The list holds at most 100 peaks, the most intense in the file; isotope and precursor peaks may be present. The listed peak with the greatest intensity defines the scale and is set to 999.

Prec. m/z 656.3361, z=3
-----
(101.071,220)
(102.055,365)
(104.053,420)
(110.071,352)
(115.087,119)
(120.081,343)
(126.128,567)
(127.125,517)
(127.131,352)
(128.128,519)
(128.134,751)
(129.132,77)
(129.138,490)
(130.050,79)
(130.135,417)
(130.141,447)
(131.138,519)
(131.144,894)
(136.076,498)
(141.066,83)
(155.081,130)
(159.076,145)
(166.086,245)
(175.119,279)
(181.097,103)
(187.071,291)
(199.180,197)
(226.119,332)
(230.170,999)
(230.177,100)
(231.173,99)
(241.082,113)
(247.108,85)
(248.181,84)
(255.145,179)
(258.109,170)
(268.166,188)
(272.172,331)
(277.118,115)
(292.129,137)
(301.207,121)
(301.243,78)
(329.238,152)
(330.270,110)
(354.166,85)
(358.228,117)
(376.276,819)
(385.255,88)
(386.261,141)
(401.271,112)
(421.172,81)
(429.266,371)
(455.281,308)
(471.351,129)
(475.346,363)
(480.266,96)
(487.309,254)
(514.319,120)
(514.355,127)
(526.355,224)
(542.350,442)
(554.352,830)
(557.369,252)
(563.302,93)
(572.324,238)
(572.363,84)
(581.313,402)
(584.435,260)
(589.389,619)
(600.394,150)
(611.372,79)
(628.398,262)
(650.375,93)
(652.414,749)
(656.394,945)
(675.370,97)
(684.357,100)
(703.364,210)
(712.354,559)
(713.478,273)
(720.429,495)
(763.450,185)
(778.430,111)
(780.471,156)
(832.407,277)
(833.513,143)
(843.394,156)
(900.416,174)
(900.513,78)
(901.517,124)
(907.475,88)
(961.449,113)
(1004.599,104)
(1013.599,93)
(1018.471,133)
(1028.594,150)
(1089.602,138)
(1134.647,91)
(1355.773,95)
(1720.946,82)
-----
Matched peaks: 101.071 immonium Q | 104.053 immonium M | 126.128 reporter | 127.125 reporter | 127.131 reporter | 128.128 reporter | 128.134 reporter | 129.132 reporter | 129.138 reporter | 130.135 reporter | 130.141 reporter | 131.138 reporter | 131.144 reporter | 136.076 immonium Y | 175.119 y1 | 230.170 intact tag | 231.173 intact tag isotope | 255.145 y2-NH3 | 268.166 int PGL | 272.172 y2 | 385.255 y3 | 480.266 b2 | 563.302 b3-H2O | 581.313 b3 | 652.414 y6 | 684.357 a4 | 712.354 b4 | 763.450 y7-NH3 | 780.471 y7 | 843.394 b5 | 900.416 b6
Putative peptide: [TMT6plex]-SYTMMGTADQPGLIPR (confident, 99%)
Monoisotopic mass: 1965.9855 Da
Intensity explained: 44%
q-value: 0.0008
Protein: Kinesin-like protein KIF13B (KIF13B, Q9NQT8)
Protein positions: 110-125
Organism: Homo sapiens
Order taken from the database: S1-Y2, T7-D9, P11-L13

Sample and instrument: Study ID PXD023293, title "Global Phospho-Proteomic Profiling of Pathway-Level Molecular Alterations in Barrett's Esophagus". The material is from Homo sapiens. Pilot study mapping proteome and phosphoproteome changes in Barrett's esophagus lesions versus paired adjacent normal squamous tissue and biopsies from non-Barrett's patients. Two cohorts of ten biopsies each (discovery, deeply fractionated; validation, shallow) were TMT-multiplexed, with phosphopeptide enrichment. Recorded for this sample: material: esophageal biopsy; multiplexed: Barrett's esophagus, paired adjacent normal and non-Barrett's control biopsies. Protease: trypsin. Spectra from Q Exactive HF-X. The software merged each recognised isotope cluster into one peak at charge 1.